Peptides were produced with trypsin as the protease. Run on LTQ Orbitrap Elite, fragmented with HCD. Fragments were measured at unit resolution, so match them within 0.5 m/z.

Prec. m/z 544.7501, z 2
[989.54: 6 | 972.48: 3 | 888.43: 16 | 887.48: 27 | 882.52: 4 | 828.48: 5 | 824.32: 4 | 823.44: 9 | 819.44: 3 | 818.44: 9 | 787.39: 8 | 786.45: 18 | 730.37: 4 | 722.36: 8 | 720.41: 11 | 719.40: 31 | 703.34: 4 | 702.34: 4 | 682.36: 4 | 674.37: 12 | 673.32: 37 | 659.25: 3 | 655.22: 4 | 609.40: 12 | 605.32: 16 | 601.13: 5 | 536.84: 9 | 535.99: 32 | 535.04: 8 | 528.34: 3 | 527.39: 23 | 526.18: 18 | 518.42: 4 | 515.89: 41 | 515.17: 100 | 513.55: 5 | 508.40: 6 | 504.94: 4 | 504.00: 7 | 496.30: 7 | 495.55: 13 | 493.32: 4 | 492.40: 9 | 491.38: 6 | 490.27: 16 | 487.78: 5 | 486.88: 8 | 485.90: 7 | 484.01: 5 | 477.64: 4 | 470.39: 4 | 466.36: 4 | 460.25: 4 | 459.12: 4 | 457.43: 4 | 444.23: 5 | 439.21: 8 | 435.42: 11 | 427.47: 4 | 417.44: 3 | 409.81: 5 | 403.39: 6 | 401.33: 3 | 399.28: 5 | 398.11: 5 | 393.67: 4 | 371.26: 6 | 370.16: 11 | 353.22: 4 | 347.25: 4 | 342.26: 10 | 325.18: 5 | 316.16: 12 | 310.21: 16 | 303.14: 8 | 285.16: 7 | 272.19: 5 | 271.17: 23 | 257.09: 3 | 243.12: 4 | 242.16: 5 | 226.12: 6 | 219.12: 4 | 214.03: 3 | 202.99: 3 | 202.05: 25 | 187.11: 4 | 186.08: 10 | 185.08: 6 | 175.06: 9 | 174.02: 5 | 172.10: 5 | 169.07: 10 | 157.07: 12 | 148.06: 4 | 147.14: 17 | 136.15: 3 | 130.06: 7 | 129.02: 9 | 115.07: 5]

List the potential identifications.
#1 SNTLM(ox)SEYK | almost certain

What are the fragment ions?
136.15 = Y immonium, 147.14 = y1, 174.02 = a2, 185.08 = b2-NH3, 202.05 = b2, 285.16 = b3-H2O, 303.14 = b3, 310.21 = y2, 399.28 = b4-NH3, 435.42 = y7-H2O^2+, 439.21 = y3, 492.40 = y8-H2O^2+, 526.18 = y4, 535.99 = precursor-H2O^2+, 673.32 = y5, 674.37 = y5 M+1, 786.45 = y6, 787.39 = y6 M+1, 887.48 = y7, 888.43 = y7 M+1

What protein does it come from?
Uncharacterized protein (Ccel_1698, B8I2Q6, Ruminiclostridium cellulolyticum), residues 36 to 44.

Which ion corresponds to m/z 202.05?
The identity of the m/z 202.05 peak is b2: the first 2 residues (SN), charge 1+.